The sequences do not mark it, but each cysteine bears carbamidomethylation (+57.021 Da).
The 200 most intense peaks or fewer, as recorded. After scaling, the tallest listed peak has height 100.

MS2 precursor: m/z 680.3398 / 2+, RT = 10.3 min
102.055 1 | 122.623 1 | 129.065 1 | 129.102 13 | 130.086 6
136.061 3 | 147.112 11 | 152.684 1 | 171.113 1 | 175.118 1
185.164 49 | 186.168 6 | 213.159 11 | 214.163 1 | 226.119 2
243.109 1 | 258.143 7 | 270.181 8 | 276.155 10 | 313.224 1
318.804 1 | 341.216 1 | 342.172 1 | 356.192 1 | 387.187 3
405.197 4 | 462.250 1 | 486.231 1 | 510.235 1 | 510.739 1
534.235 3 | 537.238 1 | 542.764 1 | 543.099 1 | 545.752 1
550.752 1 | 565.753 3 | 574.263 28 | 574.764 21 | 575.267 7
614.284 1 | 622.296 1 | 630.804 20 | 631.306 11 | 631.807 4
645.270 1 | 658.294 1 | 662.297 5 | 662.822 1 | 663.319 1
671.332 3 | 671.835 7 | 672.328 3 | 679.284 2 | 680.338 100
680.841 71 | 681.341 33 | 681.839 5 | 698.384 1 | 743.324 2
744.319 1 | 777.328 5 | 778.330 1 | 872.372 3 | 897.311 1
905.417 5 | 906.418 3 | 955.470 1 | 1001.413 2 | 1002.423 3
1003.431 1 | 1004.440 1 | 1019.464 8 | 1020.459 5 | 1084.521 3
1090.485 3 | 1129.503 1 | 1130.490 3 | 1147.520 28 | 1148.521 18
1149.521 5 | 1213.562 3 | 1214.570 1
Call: VIGANKN(deam)QEEEK (99%)
Mods: deamidation on N7
Molecular formula: C56H94N16O23
Calculated monoisotopic mass: 1358.6678 Da
Matched intensity: 94%
Bond coverage: 11 of 11
From protein: Thyroid hormone receptor-associated protein 3 (THRAP3, Q9Y2W1)
Residues: 456-467
Identified fragments:
- y1, 147.112
- y2, 276.155
- y3, 405.197
- y4, 534.235
- y5, 662.297
- y6, 777.328
- y7, 905.417
- y8, 1019.464
- y8++, 510.235
- y9, 1090.485
- y9++, 545.752
- y10, 1147.520
- y10++, 574.263
- y11++, 630.804
- b2, 213.159
- b3, 270.181
- b4, 341.216
- b7, 698.384
- b9, 955.470
- b10, 1084.521
- b10++, 542.764
- b11, 1213.562
- y1-H2O, 129.102
- y1-NH3, 130.086
- y2-H2O, 258.143
- y3-H2O, 387.187
- y5-NH3, 645.270
- y8-NH3, 1002.423
- y9-NH3++, 537.238
- y10-H2O, 1129.503
- y10-NH3, 1130.490
- y10-NH3++, 565.753
- y11-NH3++, 622.296
- a2, 185.164
- a4, 313.224
- precursor-H2O++, 671.332
- precursor++, 680.338
- internal-GA, 129.065
- internal-IG, 171.113
- internal-GAN, 243.109
- internal-IGAN, 356.192
- internal-NKN(deam)Q, 486.231
- E immonium, 102.055
- a2 isotope, 186.168
- b2 isotope, 214.163
- y8++ isotope, 510.739
- y10++ isotope, 574.764
- y10++ 2nd isotope, 575.267
- y11++ isotope, 631.306
- y11++ 2nd isotope, 631.807
- precursor++ isotope, 680.841
- precursor++ 2nd isotope, 681.341
- precursor++ 3rd isotope, 681.839
- y6 isotope, 778.330
- y7 isotope, 906.418
- y8-NH3 isotope, 1003.431
- y8-NH3 2nd isotope, 1004.440
- y8 isotope, 1020.459
- y10 isotope, 1148.521
- y10 2nd isotope, 1149.521
- b11 isotope, 1214.570

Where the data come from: Taxonomy: Homo sapiens. Experimental condition: strain: K562; treatment: none (nuclear proteome); extract: nuclear extract, FASP digest; method: label-free, SAX fractionation; fraction: SAX pH 8. Proteins were subjected to digestion with trypsin. The peptide ions were fragmented by HCD.